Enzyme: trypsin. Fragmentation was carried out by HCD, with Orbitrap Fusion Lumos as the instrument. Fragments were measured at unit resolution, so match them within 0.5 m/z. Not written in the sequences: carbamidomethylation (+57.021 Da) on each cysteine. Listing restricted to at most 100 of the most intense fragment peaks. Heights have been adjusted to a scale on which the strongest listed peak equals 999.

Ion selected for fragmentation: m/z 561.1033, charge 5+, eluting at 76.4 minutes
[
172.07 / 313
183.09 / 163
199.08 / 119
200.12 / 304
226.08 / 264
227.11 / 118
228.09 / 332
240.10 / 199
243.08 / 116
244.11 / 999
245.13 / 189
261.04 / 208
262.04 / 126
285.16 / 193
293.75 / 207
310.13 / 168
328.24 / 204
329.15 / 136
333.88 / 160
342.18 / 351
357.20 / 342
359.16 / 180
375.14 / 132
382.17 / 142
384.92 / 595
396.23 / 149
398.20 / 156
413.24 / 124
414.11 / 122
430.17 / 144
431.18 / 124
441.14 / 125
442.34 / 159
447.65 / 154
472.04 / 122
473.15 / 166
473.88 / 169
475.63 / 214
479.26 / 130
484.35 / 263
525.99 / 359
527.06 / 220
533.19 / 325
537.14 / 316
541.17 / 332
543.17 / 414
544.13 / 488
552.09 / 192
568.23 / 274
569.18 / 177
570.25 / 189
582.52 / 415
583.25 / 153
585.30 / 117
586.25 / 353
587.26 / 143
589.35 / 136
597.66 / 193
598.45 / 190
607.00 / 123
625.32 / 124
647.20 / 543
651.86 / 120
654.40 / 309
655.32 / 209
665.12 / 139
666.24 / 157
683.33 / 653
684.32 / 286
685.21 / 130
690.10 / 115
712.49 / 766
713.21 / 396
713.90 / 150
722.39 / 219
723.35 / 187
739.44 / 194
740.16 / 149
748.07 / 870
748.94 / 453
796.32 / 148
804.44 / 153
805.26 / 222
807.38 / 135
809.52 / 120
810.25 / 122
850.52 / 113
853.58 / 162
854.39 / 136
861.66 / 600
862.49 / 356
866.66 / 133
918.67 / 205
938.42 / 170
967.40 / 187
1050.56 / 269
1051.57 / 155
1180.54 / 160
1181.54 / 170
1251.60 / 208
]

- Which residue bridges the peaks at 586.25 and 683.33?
  The observed gap, 97.08, agrees with the residue mass of proline (P), 97.05.

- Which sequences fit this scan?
  LNKDDPIGNINLAMEIAEKHLDIPK
Probability correct: 0.99

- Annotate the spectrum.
  200.12 (a2); 226.08 (y2-H2O); 228.09 (b2); 244.11 (y2); 328.24 (a3); 342.18 (b6++); 357.20 (y3); 484.35 (b9++); 525.99 (y9++); 568.23 (b5-H2O or y5-NH3); 582.52 (y10++); 585.30 (y5); 586.25 (b5); 587.26 (b5 13C); 654.40 (b12++); 666.24 (b6-NH3); 683.33 (b6); 684.32 (b6 13C); 690.10 (b13++); 712.49 (y12++); 722.39 (y6); 748.07 (y13++); 796.32 (b7); 804.44 (y14++); 850.52 (y7); 861.66 (y15++); 1050.56 (y9); 1051.57 (y9 13C)

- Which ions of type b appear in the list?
  b2, b5, b6, b7, b9, b12 and b13.